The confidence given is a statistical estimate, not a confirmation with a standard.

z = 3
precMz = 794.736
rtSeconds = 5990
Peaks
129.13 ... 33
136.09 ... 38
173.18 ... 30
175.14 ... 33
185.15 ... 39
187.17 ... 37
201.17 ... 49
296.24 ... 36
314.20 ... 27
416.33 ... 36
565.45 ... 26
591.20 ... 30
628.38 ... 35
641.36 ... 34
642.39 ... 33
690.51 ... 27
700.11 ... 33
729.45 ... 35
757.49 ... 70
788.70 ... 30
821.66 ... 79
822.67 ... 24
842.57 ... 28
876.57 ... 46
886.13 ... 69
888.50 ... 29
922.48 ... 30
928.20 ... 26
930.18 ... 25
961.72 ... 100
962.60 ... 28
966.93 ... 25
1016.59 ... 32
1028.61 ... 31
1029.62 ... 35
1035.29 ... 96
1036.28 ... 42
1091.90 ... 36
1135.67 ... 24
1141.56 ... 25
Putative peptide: LSIFC(triox)EQDRILQDLEDKIR
Reliability: high, 90%
Mods: trioxidation on C5
Cleavages seen: 12 of 18
Protein's organism: Mus musculus
Precursor neutral mass: 2381.186 Da
Order not fixed by the main ion series: L1-S2, R9-I10, D13-D16, K17-I18
Annotation:
173.18  a(2)
175.14  y(1)
201.17  b(2)
296.24  b(3)-H2O
314.20  b(3)
416.33  y(3)
565.45  y(9)^2+
591.20  y(14)^3+
641.36  y(15)^3+
690.51  y(16)^3+
700.11  y(11)^2+
757.49  y(12)^2+
821.66  y(13)^2+
886.13  y(14)^2+
888.50  y(7)
961.72  y(15)^2+
1016.59  y(8)
1035.29  y(16)^2+
1091.90  y(17)^2+

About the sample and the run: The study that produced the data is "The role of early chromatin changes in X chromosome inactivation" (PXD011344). Source organism: Mus musculus. Conditions of this sample: strain: TX1072 female embryonic stem cell line or derived clone; material: embryonic stem cell nuclear extract; extract: anti-FLAG immunoprecipitation, on-bead digest. Protease for the digest: trypsin. The instrument was Orbitrap Fusion, and the fragmentation method was HCD. Fragment m/z values are accurate only to about 0.5.